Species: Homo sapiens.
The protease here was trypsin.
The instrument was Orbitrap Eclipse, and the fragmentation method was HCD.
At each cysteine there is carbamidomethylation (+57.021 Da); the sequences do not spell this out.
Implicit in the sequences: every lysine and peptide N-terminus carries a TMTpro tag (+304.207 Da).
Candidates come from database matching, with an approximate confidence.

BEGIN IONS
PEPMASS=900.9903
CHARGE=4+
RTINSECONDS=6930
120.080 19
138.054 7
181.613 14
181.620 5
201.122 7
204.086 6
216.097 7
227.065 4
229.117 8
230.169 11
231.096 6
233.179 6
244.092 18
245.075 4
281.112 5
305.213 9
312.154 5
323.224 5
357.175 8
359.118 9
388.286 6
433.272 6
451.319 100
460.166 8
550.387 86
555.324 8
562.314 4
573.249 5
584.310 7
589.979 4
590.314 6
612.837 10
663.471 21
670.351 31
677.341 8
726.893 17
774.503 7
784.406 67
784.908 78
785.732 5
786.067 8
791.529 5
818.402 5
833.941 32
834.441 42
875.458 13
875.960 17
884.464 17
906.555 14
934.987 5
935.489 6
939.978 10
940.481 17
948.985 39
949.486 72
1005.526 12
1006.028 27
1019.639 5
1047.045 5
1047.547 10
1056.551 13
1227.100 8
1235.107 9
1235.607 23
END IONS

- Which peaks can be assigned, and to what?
  y1 451.319
y2 550.387
y3 663.471
y4 791.529
y5 906.555
y6 1019.639
b1 433.272
b2 562.314
b3 677.341
b4^2+ 555.324
b5^2+ 612.837
b6^2+ 670.351
b7^2+ 726.893
b8^2+ 784.406
b9^2+ 833.941
b10^2+ 884.464
b11^2+ 948.985
b12^2+ 1005.526
b16^2+ 1235.107
y4-NH3 774.503
b10-H2O^2+ 875.458
b11-H2O^2+ 939.978
b13-H2O^2+ 1047.045
b13-NH3^2+ 1047.547
int. VT 201.122
int. TN 216.097
int. ED-H2O 227.065
int. DL 229.117
int. TE 231.096
int. NE 244.092
int. ED 245.075
int. LDQ 357.175
int. NED 359.118
int. TNED 460.166
intact tag 305.213
b8^2+ iso1 784.908
b9^2+ iso1 834.441
b10-H2O^2+ iso1 875.960
b11-H2O^2+ iso1 940.481
b11^2+ iso1 949.486
b12^2+ iso1 1006.028
b16^2+ iso1 1235.607

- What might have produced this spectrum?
  QEDKDDLDVTELTNEDLLDQLVK
Confidence in the match: 99%

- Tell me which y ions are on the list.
  y1, y2, y3, y4, y5 and y6.

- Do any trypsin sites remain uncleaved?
  The peptide has 1, after K4.